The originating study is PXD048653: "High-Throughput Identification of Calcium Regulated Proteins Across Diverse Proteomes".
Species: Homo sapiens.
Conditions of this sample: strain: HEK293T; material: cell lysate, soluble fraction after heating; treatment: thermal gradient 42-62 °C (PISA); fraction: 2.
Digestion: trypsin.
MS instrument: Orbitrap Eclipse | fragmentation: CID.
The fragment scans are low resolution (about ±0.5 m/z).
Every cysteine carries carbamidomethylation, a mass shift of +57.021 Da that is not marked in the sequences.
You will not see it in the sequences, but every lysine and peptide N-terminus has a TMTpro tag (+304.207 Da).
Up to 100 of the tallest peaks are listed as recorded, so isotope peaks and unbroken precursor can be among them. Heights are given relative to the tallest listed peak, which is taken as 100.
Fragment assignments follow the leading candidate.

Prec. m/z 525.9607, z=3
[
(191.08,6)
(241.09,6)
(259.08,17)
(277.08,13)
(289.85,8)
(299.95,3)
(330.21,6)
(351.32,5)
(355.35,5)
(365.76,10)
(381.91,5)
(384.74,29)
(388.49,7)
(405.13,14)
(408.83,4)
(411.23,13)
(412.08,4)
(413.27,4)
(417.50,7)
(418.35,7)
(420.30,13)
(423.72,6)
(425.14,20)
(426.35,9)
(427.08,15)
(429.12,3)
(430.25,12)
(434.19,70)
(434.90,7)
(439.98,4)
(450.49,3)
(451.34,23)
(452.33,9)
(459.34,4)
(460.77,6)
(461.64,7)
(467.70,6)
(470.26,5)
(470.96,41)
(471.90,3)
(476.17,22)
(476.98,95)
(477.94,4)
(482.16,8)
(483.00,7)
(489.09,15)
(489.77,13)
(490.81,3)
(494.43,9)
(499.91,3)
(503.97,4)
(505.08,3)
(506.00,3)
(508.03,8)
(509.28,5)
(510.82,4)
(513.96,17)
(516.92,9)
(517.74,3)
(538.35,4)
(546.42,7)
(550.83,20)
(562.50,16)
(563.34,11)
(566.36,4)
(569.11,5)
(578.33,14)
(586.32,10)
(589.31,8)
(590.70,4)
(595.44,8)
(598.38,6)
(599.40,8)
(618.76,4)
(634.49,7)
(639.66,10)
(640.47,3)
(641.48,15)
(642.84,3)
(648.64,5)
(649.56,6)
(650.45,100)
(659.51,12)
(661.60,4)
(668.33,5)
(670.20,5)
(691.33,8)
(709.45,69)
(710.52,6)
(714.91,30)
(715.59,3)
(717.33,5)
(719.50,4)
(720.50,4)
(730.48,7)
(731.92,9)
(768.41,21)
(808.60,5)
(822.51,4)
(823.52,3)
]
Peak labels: 405.13 = y(3) +DDR, 476.17 = y(4) +A, 589.31 = y(5) +L, 717.33 = y(6) +Q, 546.42 = b(2) +QL, 659.51 = b(3) +L, 730.48 = b(4) +A, 430.25 = b(5)^2 +E, 494.43 = b(6)^2 +Q, 550.83 = b(7)^2 +L, 586.32 = b(8)^2 +A, 641.48 = b(3)-H2O
Leading candidate: QLLAEQLADDR (prob. 0.90)
Modified residues: only the fixed ones
Calculated mass: 1574.8589 Da
Mass error: +0.9 ppm
Share of listed intensity explained: 12%
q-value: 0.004
Protein match: Isoform A of Syntaxin-16 (STX16, O14662-2)
Taxon: Homo sapiens
Observed mass: 1574.860 Da
Order not fixed by the main ion series: Q1-L2, D9-R11